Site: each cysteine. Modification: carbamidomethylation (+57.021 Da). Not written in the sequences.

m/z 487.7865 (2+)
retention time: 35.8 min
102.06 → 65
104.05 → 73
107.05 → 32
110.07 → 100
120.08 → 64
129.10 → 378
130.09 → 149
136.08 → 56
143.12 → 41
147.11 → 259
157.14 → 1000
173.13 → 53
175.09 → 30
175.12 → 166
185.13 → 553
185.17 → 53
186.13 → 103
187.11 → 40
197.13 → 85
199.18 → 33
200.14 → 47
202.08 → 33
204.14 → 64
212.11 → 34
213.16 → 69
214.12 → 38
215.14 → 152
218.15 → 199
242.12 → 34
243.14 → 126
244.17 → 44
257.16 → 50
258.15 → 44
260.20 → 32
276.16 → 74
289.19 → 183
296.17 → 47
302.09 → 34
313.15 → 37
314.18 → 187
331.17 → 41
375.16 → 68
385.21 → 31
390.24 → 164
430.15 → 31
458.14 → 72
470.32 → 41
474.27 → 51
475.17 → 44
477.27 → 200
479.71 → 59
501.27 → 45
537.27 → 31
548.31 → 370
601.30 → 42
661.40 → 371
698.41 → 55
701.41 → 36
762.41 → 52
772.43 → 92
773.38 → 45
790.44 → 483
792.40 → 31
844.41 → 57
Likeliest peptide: ALELASTAAK - 0.99
Chemical formula: C42H75N11O15; Calculated mass: 973.5444 Da; Matched intensity: 69%; From protein: Nucleoside deaminase (RAK27_11455, A0AAW9JUK0); Residues: 11-20; Organism: Carnobacterium maltaromaticum; Precursor neutral mass: 973.558 Da; Order not fixed by the main ion series: A1-L2
Fragment ions:
147.11	y1 +K
218.15	y2 +A
289.19	y3 +A
390.24	y4 +T
477.27	y5 +S
548.31	y6 +A
661.40	y7 +L
790.44	y8 +E
185.13	b2 +AL
314.18	b3 +E
129.10	y1-H2O
130.09	y1-NH3
200.14	y2-H2O
772.43	y8-H2O
296.17	b3-H2O
157.14	a2
215.14	internal LE-CO
243.14	internal LE
331.17	internal ASTA
102.06	E immonium

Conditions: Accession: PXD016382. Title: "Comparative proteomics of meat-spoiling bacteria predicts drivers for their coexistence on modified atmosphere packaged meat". Sample details: material: bacterial cells; medium: meat simulation medium; time: exponential growth phase. Protein cleavage by trypsin. Note that the data were acquired on Q Exactive HF-X with HCD fragmentation.